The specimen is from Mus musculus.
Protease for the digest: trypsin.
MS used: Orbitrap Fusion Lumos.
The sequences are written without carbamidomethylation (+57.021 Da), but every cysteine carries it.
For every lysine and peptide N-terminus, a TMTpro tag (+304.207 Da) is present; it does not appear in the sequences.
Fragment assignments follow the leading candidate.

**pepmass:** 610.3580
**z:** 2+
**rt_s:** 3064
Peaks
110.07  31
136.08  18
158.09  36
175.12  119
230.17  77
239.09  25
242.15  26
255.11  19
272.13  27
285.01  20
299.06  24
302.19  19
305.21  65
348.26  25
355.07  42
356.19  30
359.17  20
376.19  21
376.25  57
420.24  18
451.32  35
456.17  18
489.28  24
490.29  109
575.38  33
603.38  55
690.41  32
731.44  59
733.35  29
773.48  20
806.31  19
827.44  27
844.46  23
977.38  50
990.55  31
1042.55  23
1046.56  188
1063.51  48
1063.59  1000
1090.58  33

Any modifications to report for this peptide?
No.

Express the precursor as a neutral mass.
(m/z − 1.00728) × 2 = 1218.701 Da.

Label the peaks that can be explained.
175.12 -> y(1) +R, 376.19 -> y(3) +SN, 489.28 -> y(4) +L, 844.46 -> y(7) +NLQ, 376.25 -> b(1) +A, 490.29 -> b(2) +N, 603.38 -> b(3) +L, 731.44 -> b(4) +Q, 158.09 -> y(1)-NH3, 272.13 -> y(2)-NH3, 359.17 -> y(3)-NH3, 827.44 -> y(7)-NH3, 348.26 -> a(1), 575.38 -> a(3), 356.19 -> internal NLQ, 305.21 -> tag ion

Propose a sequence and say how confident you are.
{"ANLQLSNR": "confident"}

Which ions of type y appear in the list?
y1, y3, y4 and y7.

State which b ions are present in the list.
b1, b2, b3 and b4.

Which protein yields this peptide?
Cingulin-like protein 1 (Cgnl1, Q6AW69), residues 1166 to 1173.